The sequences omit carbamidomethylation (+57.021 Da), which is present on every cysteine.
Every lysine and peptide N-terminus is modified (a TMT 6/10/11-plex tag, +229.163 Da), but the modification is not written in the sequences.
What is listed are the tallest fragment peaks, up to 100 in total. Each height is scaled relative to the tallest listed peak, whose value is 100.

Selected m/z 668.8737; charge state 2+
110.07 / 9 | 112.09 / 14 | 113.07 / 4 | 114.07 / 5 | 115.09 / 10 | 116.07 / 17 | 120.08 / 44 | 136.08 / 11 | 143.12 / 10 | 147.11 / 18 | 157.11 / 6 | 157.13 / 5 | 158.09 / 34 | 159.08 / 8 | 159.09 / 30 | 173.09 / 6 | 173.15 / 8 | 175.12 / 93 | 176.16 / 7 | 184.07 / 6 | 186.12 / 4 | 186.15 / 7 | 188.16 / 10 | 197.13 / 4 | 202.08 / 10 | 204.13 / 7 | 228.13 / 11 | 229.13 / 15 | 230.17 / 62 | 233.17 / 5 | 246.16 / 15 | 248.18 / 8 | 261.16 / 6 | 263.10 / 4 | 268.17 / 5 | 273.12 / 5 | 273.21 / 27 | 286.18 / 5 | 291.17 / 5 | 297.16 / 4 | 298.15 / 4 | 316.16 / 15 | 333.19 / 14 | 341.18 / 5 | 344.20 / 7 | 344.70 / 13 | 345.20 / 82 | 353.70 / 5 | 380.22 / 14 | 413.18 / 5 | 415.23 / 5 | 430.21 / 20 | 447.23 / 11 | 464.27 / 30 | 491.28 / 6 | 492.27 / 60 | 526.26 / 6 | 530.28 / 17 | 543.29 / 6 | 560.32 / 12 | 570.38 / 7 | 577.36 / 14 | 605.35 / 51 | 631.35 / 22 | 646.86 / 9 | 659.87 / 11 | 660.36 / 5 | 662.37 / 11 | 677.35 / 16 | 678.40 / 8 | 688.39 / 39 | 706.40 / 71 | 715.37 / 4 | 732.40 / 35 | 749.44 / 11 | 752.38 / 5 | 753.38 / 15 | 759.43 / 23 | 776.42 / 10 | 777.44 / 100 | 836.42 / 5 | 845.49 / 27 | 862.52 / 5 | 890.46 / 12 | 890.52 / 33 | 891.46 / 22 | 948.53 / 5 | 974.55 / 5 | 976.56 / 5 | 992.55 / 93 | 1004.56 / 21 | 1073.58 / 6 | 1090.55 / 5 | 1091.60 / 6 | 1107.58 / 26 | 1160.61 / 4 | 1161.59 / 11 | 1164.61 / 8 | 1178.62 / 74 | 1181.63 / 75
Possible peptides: {"DFLTALNSAR": 0.99}
Monoisotopic mass: 1335.7350 Da
Error: -1.6 ppm
Bond coverage: 9 of 9
Source protein: GM14617p (Mccc1, Q9V9T5)
Location: 201-210
Species: Drosophila melanogaster
Observed mass: 1335.733 Da
Peptide ends: one end was not made by the enzyme
Ion assignments:
imm. R-NH3 112.09
imm. F 120.08
y1-H2O 157.11
y1-NH3 158.09
internal-SA 159.08
internal-TA 173.09
y1 175.12
internal-NS-H2O 184.07
internal-NS 202.08
internal-LN 228.13
y2-NH3 229.13
cleaved tag 230.17
internal-FL-CO 233.17
y2 246.16
internal-FL 261.16
internal-LTA-H2O 268.17
internal-NSA 273.12
internal-LTA 286.18
y3-NH3 316.16
y3 333.19
b1 345.20
y4-NH3 430.21
y4 447.23
a2 464.27
b2 492.27
y5-NH3 543.29
y5 560.32
a3 577.36
b3 605.35
y6 631.35
precursor-H2O(2+) 659.87
precursor-NH3(2+) 660.36
a4 678.40
b4-H2O 688.39
b4 706.40
y7-NH3 715.37
y7 732.40
a5 749.44
b5-H2O 759.43
b5 777.44
y8 845.49
a6 862.52
b6 890.52
y9-H2O 974.55
y9 992.55
b7 1004.56
b8-H2O 1073.58
b8 1091.60

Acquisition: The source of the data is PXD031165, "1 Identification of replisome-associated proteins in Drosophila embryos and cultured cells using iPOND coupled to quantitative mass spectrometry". This sample is of Drosophila melanogaster origin. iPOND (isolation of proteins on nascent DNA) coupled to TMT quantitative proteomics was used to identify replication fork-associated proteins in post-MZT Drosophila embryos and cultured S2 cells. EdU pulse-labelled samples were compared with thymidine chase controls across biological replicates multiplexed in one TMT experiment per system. The sample: extract: iPOND streptavidin pull-down of EdU-labelled nascent chromatin; multiplexed conditions: EdU pulse and thymidine chase replicates. The proteins were cleaved with trypsin. Fragmented using HCD.